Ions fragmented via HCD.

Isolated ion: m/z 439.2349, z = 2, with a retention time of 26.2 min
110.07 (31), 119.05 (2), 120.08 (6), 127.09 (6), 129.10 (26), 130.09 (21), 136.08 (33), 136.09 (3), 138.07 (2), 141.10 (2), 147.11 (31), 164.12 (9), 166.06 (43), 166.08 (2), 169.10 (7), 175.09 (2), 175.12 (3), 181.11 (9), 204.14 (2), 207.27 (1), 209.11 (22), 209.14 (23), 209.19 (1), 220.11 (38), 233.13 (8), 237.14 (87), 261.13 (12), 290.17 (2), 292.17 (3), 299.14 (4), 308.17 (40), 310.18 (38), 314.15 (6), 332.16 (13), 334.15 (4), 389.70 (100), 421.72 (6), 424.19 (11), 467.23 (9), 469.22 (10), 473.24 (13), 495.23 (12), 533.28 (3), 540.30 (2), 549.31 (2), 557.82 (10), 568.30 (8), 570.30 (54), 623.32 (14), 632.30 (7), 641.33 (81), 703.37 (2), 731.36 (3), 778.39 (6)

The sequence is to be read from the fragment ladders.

The precursor at m/z 439.2349 with charge 2+ has a neutral mass of 876.455 Da.

y series, C-terminal residue first, counted from water plus a proton (19.018):
y1 147.11: +128.09 = K
y2 310.18: +163.07 = Y
y3 473.24: +163.06 = Y
y4 570.30: +97.06 = P
y5 641.33: +71.03 = A
y6 778.39: +137.06 = H
What remains between the final y ion and the whole peptide (MH+)? 99.07 = V

Starting from a proton (1.007), the b series reads from the N-terminus:
b2 237.14: +236.13 = tentatively H + V, order unknown
b3 308.17: +71.03 = A
b5 568.30: +260.13 = tentatively L/I + M(+15.99), or P + Y, order unknown
b6 731.36: +163.06 = Y
How far from the last b ion to MH+ minus water? 128.09 = K

Assigned peptide VHAPYYK, theoretical mass 876.449 Da.

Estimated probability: 99%
Annotation: 110.07 immonium H, 129.10 y1-H2O, 130.09 y1-NH3, 136.08 immonium Y, 141.10 internal AP-CO, 147.11 y1, 169.10 internal AP, 181.11 internal HA-CO, 209.11 internal HA, 209.14 a2, 233.13 internal PY-CO, 237.14 b2, 261.13 internal PY, 292.17 y2-H2O, 308.17 b3, 310.18 y2, 332.16 internal APY, 389.70 y6++, 424.19 internal PYY, 469.22 internal HAPY, 473.24 y3, 495.23 internal APYY, 540.30 a5, 568.30 b5, 570.30 y4, 641.33 y5, 731.36 b6, 778.39 y6